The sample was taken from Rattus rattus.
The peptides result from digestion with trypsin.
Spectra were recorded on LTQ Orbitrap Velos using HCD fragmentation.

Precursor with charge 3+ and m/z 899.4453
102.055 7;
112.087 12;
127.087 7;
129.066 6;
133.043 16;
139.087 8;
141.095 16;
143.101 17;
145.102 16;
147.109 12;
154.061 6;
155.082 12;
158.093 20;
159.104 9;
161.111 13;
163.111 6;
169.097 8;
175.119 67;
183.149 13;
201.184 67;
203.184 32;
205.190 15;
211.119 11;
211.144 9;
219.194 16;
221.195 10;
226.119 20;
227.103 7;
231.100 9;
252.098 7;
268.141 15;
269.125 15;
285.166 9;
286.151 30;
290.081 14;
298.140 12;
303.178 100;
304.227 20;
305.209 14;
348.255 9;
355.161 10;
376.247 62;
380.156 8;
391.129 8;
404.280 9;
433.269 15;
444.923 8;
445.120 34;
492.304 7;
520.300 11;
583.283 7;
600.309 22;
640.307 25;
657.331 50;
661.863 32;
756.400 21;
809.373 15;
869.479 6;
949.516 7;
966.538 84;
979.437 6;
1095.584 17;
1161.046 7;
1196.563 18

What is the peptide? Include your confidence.
[+304.2054]-AGSC[+57.0215]ETSFTEAREPLVGPAEQR - very strong, 99%

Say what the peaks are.
- 175.119: y1
- 303.178: y2
- 600.309: y5
- 657.331: y6
- 756.400: y7
- 869.479: y8
- 966.538: y9
- 1095.584: y10
- 661.863: y12^2
- 1161.046: y21^2
- 376.247: b1
- 433.269: b2
- 520.300: b3
- 809.373: b5
- 158.093: y1-NH3
- 285.166: y2-H2O
- 286.151: y2-NH3
- 583.283: y5-NH3
- 640.307: y6-NH3
- 949.516: y9-NH3
- 979.437: b7-H2O
- 348.255: a1
- 492.304: a3
- 127.087: int(GP-CO)
- 155.082: int(GP)
- 169.097: int(PA)
- 183.149: int(PL-CO)
- 211.144: int(PL)
- 226.119: int(GPA)
- 227.103: int(EP)
- 231.100: int(ET)
- 290.081: int(C[+57.0215]E)
- 298.140: int(PAE)
- 355.161: int(GPAE)
- 391.129: int(C[+57.0215]ET)
- 102.055: E immonium
- 112.087: R-NH3 immonium
- 133.043: C(cam) immonium
- 305.209: cleaved tag

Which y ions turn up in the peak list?
y1, y2, y5, y6, y7, y8, y9, y10, y12 and y21.

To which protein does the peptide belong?
RCG20621, isoform CRA_a (Syndig1l, A6JDY1, Rattus norvegicus), residues 84 to 105.

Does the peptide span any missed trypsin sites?
The peptide has 1, after R12.

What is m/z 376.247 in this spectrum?
m/z 376.247 is labelled b1, which refers to the first residue (A), charge 1+.